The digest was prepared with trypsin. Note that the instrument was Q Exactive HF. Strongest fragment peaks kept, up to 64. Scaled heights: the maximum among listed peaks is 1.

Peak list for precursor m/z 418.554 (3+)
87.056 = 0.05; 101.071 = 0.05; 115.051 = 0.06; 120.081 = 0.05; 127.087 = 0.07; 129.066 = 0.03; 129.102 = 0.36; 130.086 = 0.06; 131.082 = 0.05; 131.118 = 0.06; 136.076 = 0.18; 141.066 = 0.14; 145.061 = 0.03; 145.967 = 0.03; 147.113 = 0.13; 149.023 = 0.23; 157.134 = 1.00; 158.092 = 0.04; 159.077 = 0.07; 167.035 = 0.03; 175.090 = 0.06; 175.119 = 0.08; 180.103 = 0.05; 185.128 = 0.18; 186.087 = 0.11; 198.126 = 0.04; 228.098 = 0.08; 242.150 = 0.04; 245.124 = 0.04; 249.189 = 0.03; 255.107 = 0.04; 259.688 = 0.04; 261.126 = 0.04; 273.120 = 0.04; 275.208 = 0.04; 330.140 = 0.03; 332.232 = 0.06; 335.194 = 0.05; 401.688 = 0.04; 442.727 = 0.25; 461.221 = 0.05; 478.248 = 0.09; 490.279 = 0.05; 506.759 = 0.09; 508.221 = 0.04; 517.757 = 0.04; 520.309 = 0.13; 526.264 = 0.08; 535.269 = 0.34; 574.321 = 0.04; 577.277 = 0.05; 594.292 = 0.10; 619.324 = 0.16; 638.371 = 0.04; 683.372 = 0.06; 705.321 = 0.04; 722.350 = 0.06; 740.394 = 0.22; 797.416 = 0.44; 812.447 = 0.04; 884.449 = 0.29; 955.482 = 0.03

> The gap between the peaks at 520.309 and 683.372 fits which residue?
A residue mass of 163.063, that of tyrosine (Y), matches the observed gap of 163.063.

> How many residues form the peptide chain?
The peptide has 14 residues.

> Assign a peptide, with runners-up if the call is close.
ALGGASGGYTSGKK
Confidence: almost certain, 99%

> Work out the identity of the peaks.
y1 at 147.113, y2 at 275.208, y3 at 332.232, y5 at 520.309, y6 at 683.372, y7 at 740.394, y8 at 797.416, y9 at 884.449, y9++ at 442.727, y10 at 955.482, y10++ at 478.248, y11++ at 506.759, y12++ at 535.269, b2 at 185.128, b3 at 242.150, y1-H2O at 129.102, y1-NH3 at 130.086, y12-H2O++ at 526.264, a2 at 157.134, internal GG-CO at 87.056, internal GA-CO at 101.071, internal GG at 115.051, internal GA at 129.066, internal AS-CO at 131.082, internal AS-H2O at 141.066, internal SG at 145.061, internal AS at 159.077, internal GGA at 186.087, internal GGAS at 273.120, immonium Y at 136.076

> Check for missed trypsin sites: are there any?
Missed cleavages: 1; C-terminal to K13.

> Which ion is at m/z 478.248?
At m/z 478.248: y10++, corresponding to the last 10 residues (ASGGYTSGKK), charge 2+.

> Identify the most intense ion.
The peak at m/z 157.134 is a2: the first 2 residues (AL), charge 1+, minus CO.